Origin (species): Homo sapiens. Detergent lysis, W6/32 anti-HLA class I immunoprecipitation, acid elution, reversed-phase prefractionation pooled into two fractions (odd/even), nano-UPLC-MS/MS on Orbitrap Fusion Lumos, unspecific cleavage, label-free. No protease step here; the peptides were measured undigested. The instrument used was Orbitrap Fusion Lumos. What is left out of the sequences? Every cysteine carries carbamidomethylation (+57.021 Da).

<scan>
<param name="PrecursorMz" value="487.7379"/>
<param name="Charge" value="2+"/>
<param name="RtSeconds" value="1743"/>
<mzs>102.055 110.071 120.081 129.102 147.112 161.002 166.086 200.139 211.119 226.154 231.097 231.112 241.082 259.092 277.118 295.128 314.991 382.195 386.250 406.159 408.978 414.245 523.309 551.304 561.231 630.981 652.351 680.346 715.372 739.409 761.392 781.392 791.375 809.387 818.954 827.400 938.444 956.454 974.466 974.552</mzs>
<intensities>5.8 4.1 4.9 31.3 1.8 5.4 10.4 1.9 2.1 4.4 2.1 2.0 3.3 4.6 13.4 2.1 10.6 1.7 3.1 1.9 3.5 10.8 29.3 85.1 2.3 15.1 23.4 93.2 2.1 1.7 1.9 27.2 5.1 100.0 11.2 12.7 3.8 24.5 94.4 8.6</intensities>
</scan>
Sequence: ARSVHEEF, probability 75%; REKHEEF, probability 25%
Fragment assignments (first sequence):
- 809.387: b7
- 974.466: prec
- 680.346: b6
- 551.304: b5
- 523.309: a5
- 781.392: a7
- 652.351: a6
- 277.118: y2-H2O
- 414.245: b4
- 166.086: y1
- 102.055: imm. E
- 791.375: b7-H2O
- 120.081: imm. F
- 259.092: internal EE
- 110.071: imm. H
- 241.082: internal EE-H2O
- 386.250: a4
- 561.231: y4
- 211.119: b2-NH3
- 231.097: internal EE-CO
- 295.128: y2
- 406.159: y3-H2O